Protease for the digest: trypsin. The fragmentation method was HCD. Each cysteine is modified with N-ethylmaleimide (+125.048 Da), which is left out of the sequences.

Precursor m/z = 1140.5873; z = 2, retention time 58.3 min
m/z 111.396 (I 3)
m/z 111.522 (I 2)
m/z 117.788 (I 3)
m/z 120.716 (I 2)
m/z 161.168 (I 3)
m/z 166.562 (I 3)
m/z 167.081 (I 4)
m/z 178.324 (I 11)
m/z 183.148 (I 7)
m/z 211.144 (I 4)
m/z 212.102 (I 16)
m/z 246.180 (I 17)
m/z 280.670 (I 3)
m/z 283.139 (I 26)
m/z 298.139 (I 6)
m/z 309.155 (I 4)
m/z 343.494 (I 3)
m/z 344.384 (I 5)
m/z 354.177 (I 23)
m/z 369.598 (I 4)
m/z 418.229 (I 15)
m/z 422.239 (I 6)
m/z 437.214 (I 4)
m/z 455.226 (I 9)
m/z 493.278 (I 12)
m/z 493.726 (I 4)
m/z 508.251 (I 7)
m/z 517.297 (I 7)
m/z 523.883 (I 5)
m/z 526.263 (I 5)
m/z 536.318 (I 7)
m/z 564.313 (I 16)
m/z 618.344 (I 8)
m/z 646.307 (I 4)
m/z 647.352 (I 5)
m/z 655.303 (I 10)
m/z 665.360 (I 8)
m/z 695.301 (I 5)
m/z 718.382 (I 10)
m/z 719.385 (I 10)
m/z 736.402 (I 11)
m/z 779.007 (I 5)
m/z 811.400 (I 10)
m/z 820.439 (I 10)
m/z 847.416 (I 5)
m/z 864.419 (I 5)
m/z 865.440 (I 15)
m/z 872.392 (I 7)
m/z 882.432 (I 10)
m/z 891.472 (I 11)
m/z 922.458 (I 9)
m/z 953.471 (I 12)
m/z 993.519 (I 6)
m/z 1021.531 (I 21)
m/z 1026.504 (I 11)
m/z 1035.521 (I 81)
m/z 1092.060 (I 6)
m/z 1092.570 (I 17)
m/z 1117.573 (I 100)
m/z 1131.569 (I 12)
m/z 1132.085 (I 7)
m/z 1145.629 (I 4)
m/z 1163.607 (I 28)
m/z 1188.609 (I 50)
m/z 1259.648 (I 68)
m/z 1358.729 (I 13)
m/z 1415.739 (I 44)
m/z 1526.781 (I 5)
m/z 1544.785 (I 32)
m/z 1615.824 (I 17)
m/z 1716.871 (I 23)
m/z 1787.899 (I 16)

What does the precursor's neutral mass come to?
2279.160 Da, from (m/z − 1.00728) × 2.

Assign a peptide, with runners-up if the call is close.
1) PLPNAATAEGVAAPEATTTVGDVK	confident

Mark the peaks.
183.148 -> a2+; 211.144 -> b2+; 212.102 -> PN internal; 246.180 -> y2+; 283.139 -> PNA internal; 298.139 -> APE internal; 354.177 -> PNAA internal; 418.229 -> y4+; 422.239 -> b4+; 455.226 -> PNAAT internal; 493.278 -> b5+; 517.297 -> y5+; 526.263 -> PNAATA internal; 536.318 -> a6+; 564.313 -> b6+; 618.344 -> y6+; 647.352 -> b7-H2O+; 665.360 -> b7+; 718.382 -> b8-H2O+; 719.385 -> y7+; 736.402 -> b8+; 820.439 -> y8+; 865.440 -> b9+; 891.472 -> y9+; 922.458 -> b10+; 1021.531 -> b11+; 1026.504 -> y22-H2O++; 1035.521 -> y22++; 1092.060 -> y23++; 1092.570 -> b12+; 1117.573 -> y11+; 1131.569 -> prec-H2O++; 1132.085 -> prec-NH3++; 1163.607 -> b13+; 1188.609 -> y12+; 1259.648 -> y13+; 1358.729 -> y14+; 1415.739 -> y15+; 1526.781 -> y16-H2O+; 1544.785 -> y16+; 1615.824 -> y17+; 1716.871 -> y18+; 1787.899 -> y19+

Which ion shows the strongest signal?
m/z 1117.573 = y11+; the last 11 residues (PEATTTVGDVK), charge 1+.